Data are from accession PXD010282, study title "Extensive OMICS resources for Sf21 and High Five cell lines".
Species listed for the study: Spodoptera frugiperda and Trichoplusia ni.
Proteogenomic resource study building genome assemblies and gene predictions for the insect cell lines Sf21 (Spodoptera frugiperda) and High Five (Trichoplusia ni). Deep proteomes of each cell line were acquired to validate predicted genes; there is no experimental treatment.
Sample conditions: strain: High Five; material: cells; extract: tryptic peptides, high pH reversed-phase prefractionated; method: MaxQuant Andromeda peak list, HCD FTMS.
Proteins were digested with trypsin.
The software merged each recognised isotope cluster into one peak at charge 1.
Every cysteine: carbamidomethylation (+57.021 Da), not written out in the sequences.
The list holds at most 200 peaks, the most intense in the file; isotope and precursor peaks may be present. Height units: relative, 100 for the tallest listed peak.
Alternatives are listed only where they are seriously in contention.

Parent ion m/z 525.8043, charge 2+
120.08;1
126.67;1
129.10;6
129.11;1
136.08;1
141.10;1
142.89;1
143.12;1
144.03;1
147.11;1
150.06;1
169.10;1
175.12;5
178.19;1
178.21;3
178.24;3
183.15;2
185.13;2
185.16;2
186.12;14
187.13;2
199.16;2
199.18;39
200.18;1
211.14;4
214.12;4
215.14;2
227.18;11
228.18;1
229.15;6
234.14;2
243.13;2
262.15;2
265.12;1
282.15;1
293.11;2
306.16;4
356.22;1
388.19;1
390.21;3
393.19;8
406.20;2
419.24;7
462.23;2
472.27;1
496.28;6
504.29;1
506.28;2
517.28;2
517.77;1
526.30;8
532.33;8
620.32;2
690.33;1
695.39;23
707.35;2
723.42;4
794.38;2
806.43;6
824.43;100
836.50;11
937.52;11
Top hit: LIEYLLMR
Certainty: 99%
Runners-up: none in contention
Mods: none | Chemical formula: C49H83N11O12S | Theoretical neutral mass: 1049.5943 Da | Explained intensity: 66% | Bond coverage: 7 of 7 | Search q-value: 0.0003 | Neutral mass: 1049.594 Da | Order taken from the database: none
Peak assignments:
- 136.08: imm Y
- 175.12: y1
- 199.18: a2
- 200.18: a2 isotope
- 215.14: internal-IE-CO
- 227.18: b2
- 228.18: b2 isotope
- 243.13: internal-IE
- 265.12: internal-EY-CO
- 293.11: internal-EY
- 306.16: y2
- 356.22: b3
- 388.19: internal-IEY-H2O
- 406.20: internal-IEY
- 419.24: y3
- 532.33: y4
- 695.39: y5
- 806.43: y6-H2O
- 824.43: y6
- 937.52: y7